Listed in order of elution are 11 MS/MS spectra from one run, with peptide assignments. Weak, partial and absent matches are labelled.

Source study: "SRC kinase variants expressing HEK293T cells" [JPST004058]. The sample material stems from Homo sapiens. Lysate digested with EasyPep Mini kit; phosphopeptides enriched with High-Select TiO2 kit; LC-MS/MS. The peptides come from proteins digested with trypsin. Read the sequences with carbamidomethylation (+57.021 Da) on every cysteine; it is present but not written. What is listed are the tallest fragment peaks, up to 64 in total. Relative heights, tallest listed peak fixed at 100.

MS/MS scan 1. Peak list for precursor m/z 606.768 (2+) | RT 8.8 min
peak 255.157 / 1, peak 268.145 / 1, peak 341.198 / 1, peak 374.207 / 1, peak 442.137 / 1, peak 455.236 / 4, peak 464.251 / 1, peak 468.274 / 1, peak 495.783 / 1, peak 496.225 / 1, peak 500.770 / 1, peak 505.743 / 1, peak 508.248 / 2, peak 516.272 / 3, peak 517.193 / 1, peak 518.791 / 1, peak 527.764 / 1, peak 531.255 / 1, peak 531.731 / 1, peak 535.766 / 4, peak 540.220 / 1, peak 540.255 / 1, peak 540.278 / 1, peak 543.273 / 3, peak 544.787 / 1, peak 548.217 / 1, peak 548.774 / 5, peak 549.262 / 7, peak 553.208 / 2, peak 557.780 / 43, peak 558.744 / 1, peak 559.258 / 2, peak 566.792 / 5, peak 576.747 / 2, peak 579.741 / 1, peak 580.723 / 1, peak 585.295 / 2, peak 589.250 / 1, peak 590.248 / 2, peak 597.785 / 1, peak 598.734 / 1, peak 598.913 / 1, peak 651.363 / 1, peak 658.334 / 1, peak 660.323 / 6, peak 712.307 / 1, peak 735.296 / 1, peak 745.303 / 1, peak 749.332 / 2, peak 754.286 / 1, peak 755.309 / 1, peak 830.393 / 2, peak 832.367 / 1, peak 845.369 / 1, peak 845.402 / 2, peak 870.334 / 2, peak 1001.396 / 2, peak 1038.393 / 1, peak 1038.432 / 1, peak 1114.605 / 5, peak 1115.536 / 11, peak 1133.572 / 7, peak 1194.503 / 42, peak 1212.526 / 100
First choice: QRTS[+79.9663]GSGFHR (70%); QRT[+79.9663]SGSGFHR (30%)
Peak identities for the first candidate: 1212.53 (precursor) | 557.78 (precursor-H3PO4²⁺) | 660.32 (y6) | 455.24 (b4-H3PO4) | 516.27 (y4) | 830.39 (y8-H3PO4) | 585.30 (y5-H2O) | 553.21 (b4) | 268.15 (b2-NH3) | 754.29 (b7) | 1038.43 (b9)

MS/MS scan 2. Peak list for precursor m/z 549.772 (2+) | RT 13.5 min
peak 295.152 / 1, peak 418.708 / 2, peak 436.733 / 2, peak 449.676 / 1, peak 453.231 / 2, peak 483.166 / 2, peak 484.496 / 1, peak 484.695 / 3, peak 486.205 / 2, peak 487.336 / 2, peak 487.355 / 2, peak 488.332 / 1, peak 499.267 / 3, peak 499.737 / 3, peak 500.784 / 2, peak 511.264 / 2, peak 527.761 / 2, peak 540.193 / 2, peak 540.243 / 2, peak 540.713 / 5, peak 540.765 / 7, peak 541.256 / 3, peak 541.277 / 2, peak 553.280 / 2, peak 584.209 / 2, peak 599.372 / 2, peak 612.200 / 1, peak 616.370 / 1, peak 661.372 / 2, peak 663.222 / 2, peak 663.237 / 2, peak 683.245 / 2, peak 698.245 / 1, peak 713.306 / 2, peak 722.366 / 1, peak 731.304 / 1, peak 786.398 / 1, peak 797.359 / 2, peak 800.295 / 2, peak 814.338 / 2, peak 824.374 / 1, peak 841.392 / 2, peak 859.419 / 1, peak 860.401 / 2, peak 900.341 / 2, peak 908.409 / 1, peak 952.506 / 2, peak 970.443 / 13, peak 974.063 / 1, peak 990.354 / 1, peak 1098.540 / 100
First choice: [-17.0265]-QKY[+79.9663]EALRK (90%)
Molecular formula: C46H76N13O16P | Bond coverage: 4 of 7 | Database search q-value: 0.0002
Peak identities: 1098.54 (precursor) | 540.77 (precursor-H2O²⁺) | 541.26 (precursor-NH3²⁺) | 483.17 (b3) | 500.78 (precursor-H3PO4²⁺) | 841.39 (y6-H2O) | 584.21 (a4) | 683.25 (b5) | 487.34 (y4) | 612.20 (b4) | 616.37 (y5) | 859.42 (y6)

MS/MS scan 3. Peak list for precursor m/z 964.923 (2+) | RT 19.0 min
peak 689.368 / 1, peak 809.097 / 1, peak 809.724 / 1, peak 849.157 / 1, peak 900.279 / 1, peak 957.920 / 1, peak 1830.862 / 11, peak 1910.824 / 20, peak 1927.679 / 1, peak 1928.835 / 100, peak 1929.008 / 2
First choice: ERESSANNSVS[+79.9663]PSESLR (25%); ERESSANNS[+79.9663]VSPSESLR (10%); ERESS[+79.9663]ANNSVSPSESLR (10%); ERES[+79.9663]SANNSVSPSESLR (5%)
Peak identities for the first candidate: 1928.84 (precursor)

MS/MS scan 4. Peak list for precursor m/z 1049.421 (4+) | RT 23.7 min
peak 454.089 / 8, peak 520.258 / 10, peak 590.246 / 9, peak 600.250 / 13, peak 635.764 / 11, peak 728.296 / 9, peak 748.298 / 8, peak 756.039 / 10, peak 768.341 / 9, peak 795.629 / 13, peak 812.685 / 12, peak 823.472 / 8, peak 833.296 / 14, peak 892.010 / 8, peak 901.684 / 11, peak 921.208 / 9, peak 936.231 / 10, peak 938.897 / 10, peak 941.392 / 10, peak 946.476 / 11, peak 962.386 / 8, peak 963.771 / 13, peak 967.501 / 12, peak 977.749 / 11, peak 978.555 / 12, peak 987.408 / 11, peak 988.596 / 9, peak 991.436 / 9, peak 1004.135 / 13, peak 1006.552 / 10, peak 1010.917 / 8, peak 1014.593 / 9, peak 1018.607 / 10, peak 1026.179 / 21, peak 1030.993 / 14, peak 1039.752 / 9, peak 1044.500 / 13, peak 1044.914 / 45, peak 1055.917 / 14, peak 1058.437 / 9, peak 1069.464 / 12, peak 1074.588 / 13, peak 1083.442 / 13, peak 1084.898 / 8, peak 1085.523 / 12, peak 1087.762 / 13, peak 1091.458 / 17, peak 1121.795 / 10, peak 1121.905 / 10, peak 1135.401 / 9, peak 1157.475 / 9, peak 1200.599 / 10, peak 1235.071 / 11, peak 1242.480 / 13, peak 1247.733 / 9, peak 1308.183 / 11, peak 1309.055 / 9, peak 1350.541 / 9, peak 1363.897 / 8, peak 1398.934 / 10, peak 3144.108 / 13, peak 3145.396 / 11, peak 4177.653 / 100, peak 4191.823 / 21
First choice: unknown

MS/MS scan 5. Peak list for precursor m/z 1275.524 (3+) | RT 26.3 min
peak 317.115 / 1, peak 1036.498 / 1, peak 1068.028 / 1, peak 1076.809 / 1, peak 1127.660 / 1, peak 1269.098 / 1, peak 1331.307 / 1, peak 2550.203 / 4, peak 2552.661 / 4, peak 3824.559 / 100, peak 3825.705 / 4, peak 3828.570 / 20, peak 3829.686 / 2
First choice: EGEAAAVEGPCPSQESLSQEENPEPTEDERS[+79.9663]EEK (25%); EGEAAAVEGPCPSQESLSQEENPEPT[+79.9663]EDERSEEK (10%); EGEAAAVEGPCPSQES[+79.9663]LSQEENPEPTEDERSEEK (10%); EGEAAAVEGPCPSQESLS[+79.9663]QEENPEPTEDERSEEK (10%)
Peak identities for the first candidate: 3824.56 (precursor)

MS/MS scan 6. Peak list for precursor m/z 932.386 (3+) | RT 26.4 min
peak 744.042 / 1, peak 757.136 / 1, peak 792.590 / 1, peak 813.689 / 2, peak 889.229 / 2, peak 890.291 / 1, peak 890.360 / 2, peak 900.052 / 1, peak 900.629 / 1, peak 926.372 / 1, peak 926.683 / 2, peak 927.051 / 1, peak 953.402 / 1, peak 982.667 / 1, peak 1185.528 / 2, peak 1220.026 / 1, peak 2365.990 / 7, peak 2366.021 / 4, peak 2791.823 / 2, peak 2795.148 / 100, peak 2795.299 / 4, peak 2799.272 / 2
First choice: no reliable match

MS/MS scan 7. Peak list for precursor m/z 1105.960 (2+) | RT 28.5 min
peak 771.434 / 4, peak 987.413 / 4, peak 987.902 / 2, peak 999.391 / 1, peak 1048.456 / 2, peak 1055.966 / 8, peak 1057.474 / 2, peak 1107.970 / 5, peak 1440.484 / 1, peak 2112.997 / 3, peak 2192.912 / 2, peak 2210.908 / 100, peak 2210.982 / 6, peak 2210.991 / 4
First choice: SAYQEY[+79.9663]DSDSDVPEELKR (15%); SAYQEYDSDS[+79.9663]DVPEELKR (15%); SAYQEYDS[+79.9663]DSDVPEELKR (10%); S[+79.9663]AYQEYDSDSDVPEELKR (10%)
Peak identities for the first candidate: 2210.91 (precursor) | 771.43 (y6) | 1440.48 (b12)

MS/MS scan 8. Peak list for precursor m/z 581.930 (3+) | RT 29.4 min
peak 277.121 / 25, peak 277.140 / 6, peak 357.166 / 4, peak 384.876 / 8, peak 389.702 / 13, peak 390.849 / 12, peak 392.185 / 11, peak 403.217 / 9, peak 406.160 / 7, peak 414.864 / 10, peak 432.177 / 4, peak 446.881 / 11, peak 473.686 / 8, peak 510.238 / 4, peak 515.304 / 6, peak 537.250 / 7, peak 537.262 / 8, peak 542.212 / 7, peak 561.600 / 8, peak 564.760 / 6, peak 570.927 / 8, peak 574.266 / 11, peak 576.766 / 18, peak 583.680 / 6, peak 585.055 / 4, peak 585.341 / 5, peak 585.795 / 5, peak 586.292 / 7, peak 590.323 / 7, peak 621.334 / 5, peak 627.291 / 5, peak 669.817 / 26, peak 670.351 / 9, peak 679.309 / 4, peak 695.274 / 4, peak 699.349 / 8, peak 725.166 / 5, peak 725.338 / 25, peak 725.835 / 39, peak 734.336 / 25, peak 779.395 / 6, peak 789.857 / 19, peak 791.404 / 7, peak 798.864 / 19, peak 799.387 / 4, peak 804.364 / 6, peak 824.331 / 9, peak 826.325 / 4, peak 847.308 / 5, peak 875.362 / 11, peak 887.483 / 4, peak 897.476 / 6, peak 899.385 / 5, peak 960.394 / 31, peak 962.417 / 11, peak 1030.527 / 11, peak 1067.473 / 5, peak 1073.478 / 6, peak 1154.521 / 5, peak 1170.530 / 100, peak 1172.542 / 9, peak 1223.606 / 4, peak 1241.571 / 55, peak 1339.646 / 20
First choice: FEEPAPLSY[+79.9663]DSRPR (98%)
Molecular formula: C74H111N20O27P | Bond coverage: 8 of 13 | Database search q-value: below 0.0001
Peak identities: 1170.53 (y9) | 1241.57 (y10) | 725.84 (y12-NH3²⁺) | 960.39 (y7) | 669.82 (y11²⁺) | 725.34 (y12-H2O²⁺) | 277.12 (b2) | 734.34 (y12²⁺) | 798.86 (y13²⁺) | 789.86 (y13-H2O²⁺) | 576.77 (y9-H2O²⁺) | 446.88 (y11³⁺) | 537.25 (y8²⁺) | 406.16 (b3) | 515.30 (y4) | 1073.48 (y8)

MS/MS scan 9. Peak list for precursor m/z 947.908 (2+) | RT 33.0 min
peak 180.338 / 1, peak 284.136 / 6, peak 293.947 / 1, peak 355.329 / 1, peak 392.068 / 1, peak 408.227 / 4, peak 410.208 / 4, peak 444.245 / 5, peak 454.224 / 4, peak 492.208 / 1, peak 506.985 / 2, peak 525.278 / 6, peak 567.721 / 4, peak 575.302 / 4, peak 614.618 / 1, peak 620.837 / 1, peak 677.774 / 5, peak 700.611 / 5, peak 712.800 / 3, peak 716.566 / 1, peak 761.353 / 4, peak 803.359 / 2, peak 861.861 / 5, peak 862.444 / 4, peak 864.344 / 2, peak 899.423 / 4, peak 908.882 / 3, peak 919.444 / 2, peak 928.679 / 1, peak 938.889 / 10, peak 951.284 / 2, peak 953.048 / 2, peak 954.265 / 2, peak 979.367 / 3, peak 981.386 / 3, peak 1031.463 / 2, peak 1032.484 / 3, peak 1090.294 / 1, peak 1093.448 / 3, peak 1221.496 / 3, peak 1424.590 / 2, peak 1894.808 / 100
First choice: ATEGIAMEIDY[+79.9663]ASCKR (80%); ATEGIAMEIDYAS[+79.9663]CKR (10%)
Peak identities for the first candidate: 1894.81 (precursor) | 938.89 (precursor-H2O²⁺) | 861.86 (y14²⁺) | 454.22 (b5-H2O) | 1221.50 (y9) | 979.37 (y7) | 803.36 (b8) | 864.34 (y6) | 1031.46 (b10)

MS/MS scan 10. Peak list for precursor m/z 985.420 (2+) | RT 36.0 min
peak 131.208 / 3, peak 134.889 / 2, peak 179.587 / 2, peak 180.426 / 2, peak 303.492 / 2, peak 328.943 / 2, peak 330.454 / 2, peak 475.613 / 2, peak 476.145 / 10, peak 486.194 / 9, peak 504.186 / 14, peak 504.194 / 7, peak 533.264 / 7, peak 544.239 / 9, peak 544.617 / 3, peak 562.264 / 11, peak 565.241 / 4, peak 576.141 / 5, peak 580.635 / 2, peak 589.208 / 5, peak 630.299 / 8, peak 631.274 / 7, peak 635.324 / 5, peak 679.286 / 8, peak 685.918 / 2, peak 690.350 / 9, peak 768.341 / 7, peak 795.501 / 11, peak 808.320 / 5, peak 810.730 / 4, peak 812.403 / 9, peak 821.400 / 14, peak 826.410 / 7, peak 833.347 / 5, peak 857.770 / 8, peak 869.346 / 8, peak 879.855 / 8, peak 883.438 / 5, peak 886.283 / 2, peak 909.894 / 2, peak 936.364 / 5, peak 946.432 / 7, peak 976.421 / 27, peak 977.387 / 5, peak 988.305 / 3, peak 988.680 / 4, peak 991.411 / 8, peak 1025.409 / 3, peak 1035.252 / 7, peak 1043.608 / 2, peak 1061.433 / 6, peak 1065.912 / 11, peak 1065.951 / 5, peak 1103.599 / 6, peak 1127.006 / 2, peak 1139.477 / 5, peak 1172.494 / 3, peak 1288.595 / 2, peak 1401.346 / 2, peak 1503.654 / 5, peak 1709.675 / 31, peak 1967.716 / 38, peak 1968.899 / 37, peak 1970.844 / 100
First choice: FIGDQSCTDILDTY[+79.9663]NK (90%)
Molecular formula: C81H125N20O33PS | Bond coverage: 5 of 15 | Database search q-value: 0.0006
Peak identities: 1709.68 (b14) | 976.42 (precursor-H2O²⁺) | 504.19 (y3) | 544.24 (b5-NH3) | 630.30 (b6-H2O) | 946.43 (y7) | 631.27 (b6-NH3) | 833.35 (y6) | 808.32 (b7)

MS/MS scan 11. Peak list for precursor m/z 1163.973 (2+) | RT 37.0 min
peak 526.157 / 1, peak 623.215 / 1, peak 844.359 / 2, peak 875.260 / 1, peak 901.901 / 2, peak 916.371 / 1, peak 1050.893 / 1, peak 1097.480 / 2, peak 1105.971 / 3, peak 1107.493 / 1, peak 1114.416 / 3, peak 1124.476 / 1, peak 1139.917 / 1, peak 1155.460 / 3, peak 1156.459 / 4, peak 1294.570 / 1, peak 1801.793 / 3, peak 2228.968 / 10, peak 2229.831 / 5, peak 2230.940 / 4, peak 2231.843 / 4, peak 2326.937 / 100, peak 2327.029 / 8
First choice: GTEAS[+79.9663]PPQNNSGSSS[+79.9663]PVFTFR (25%); GT[+79.9663]EASPPQNNSGSSS[+79.9663]PVFTFR (10%); GTEAS[+79.9663]PPQNNSGSSSPVFT[+79.9663]FR (5%); GTEAS[+79.9663]PPQNNSGSS[+79.9663]SPVFTFR (5%)
Peak identities for the first candidate: 2326.94 (precursor) | 1801.79 (y16) | 1155.46 (precursor-NH3²⁺) | 844.36 (y15-NH3²⁺) | 526.16 (b5) | 623.22 (b6) | 1107.49 (y9)